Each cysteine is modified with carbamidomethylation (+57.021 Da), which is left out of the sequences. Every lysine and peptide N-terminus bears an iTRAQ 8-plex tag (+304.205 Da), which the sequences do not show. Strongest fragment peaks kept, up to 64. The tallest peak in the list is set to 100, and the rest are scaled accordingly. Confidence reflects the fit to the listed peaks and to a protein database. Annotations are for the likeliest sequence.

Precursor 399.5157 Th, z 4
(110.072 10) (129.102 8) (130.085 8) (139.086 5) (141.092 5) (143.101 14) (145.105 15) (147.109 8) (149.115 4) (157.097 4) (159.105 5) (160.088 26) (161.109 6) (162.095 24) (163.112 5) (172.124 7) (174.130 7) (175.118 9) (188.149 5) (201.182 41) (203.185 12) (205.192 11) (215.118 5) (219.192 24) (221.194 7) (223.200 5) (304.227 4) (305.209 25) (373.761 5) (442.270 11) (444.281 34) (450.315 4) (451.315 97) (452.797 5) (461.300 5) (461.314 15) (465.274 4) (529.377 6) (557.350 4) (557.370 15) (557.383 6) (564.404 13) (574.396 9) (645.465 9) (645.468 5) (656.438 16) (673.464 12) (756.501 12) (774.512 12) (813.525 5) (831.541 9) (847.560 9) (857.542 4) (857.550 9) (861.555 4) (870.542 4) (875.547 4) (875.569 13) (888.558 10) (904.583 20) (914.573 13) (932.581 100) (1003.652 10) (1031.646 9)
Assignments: [(451.315, "y1"), (564.404, "y2"), (461.314, "b1"), (574.396, "b2"), (673.464, "b3"), (774.512, "b4"), (875.569, "b5"), (932.581, "b6"), (1031.646, "b7"), (904.583, "y6-H2O"), (452.797, "y6-H2O²⁺"), (1003.652, "y7-H2O"), (557.370, "b2-NH3"), (656.438, "b3-NH3"), (756.501, "b4-H2O"), (857.550, "b5-H2O"), (914.573, "b6-H2O"), (645.468, "a3"), (847.560, "a5"), (129.102, "GV-CO internal"), (157.097, "GV internal")]
Putative peptide: RLVTTGVLK [0.99]
Modified residues: only the fixed ones
Molecular formula: C58[13C]14H131N19[15N]2O18
Calculated monoisotopic mass: 1594.0391 Da
Precursor mass error: -3.4 ppm
Neutral mass: 1594.034 Da
Order not shown by the fragments: none

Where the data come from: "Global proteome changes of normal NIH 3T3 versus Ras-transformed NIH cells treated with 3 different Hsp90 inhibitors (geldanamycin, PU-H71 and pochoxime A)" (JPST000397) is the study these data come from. The biological source of the sample is Mus musculus. Conditions of this sample: material: cultured fibroblast cells; time: 24 h treatment; medium: DMEM with 10% fetal bovine serum; mixed in run: normal NIH-3T3 and Ras-transformed NIH-3T3 cells treated with vehicle (DMSO), geldanamycin, PU-H71 or pochoxime A. Digestion was done with trypsin. Run on TripleTOF 5600.